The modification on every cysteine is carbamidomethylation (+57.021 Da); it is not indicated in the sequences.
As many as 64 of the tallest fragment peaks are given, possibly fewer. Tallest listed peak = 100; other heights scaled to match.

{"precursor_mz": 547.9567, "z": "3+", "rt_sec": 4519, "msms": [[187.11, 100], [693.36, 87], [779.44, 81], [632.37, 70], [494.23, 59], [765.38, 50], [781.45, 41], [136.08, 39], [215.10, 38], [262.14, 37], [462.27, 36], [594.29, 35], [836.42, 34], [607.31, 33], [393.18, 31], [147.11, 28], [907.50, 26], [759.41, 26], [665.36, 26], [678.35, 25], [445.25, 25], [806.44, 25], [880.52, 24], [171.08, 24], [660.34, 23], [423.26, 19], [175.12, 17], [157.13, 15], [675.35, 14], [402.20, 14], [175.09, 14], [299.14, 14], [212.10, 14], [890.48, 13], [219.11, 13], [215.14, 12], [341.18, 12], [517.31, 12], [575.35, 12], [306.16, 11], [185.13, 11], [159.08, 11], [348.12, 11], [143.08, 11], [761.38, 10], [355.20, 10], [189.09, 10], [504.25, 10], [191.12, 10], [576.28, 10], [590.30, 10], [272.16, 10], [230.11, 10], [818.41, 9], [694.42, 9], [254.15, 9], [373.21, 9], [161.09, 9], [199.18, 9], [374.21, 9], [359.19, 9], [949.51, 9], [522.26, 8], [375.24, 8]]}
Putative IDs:
1. KYTGSGVLASAITMDK, very high
Chemical formula: C71H120N18O24S; Explained intensity: 44%; Backbone bonds with an ion: 10 of 15; Observed mass: 1640.848 Da; Residues whose order the peaks leave open: K1-G6
Annotation:
- 693.36: b_7
- 494.23: y_4
- 765.38: y_7
- 136.08: imm. Y
- 262.14: y_2
- 594.29: b_6
- 836.42: y_8
- 607.31: y_5
- 393.18: y_3
- 147.11: y_1
- 665.36: a_7
- 678.35: y_6
- 806.44: b_8
- 660.34: y_6-18
- 675.35: b_7-18
- 212.10: int(ASA-18)
- 348.12: int(TMD)
- 576.28: b_6-18
- 272.16: int(LAS)
- 230.11: int(ASA)
- 818.41: y_8-18
- 254.15: int(LAS-18)
- 373.21: int(SAIT)
- 949.51: y_9
Likely also present: STQFGLSSLR, charge 2, m/z 548.29; its peaks: y_1 175.12, b_2 189.09, y_3 375.24, y_4 462.27, y_5 575.35, y_6 632.37, y_7 779.44, y_8 907.50

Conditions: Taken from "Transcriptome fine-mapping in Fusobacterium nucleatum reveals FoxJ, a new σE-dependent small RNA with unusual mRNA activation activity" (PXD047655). The origin of the sample is Fusobacterium nucleatum subsp. nucleatum ATCC 23726. Conditions of this sample: strain: ATCC 23726; material: cells; genome: NZ_CP028109.1. Proteins were cut into peptides with trypsin. MS/MS on Orbitrap Fusion, fragmentation by HCD.